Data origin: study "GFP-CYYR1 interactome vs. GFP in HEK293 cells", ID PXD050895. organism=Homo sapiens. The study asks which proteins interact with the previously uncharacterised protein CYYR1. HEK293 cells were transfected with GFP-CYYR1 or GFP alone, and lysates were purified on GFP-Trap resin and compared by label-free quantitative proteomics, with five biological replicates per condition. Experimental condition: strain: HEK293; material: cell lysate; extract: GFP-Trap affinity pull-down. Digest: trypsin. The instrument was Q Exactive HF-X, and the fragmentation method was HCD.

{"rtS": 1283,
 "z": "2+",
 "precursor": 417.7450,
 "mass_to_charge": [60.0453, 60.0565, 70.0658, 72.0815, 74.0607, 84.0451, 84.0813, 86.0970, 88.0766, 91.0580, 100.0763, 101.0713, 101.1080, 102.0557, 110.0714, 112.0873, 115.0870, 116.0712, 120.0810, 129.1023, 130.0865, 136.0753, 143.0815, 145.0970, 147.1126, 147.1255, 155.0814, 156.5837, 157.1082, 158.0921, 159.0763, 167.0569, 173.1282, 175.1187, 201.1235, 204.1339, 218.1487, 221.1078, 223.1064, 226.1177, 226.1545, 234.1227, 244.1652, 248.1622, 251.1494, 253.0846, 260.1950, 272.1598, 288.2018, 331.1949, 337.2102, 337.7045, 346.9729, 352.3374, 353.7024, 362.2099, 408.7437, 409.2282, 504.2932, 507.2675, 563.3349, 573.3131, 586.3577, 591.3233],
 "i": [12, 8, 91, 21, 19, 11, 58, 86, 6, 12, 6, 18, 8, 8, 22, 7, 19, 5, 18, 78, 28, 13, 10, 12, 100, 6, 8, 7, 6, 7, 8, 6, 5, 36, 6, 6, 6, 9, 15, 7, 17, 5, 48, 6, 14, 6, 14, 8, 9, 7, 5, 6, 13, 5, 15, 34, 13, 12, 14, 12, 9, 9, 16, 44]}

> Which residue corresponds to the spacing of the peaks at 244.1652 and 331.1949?
With a residue mass of 87.0320, serine (S) matches the gap of 87.0297.

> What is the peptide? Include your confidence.
RYALSPK [very likely]

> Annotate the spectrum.
147.1126 y1, 70.0658 imm(P), 86.0970 imm(L/I), 129.1023 y1-H2O, 84.0813 imm(K-NH3), 244.1652 y2, 591.3233 b5, 130.0865 y1-NH3, 226.1545 y2-H2O, 504.2932 b4, 408.7437 precursor-H2O²⁺, 136.0753 imm(Y), 409.2282 precursor-NH3²⁺, 60.0453 imm(S), 573.3131 b5-H2O, 272.1598 internal ALS, 101.1080 imm(K), 112.0873 imm(R-NH3), 331.1949 y3, 201.1235 internal LS, 173.1282 internal LS-CO

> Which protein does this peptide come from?
Protein FAM98B (FAM98B, Q52LJ0), residues 257 to 263.

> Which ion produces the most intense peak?
The peak at m/z 147.1126 is the ion y1, which here means the last residue (K), charge 1+.

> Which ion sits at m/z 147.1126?
The peak at m/z 147.1126 is the ion y1, which here means the last residue (K), charge 1+.

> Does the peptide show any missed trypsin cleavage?
1 skipped, after R1.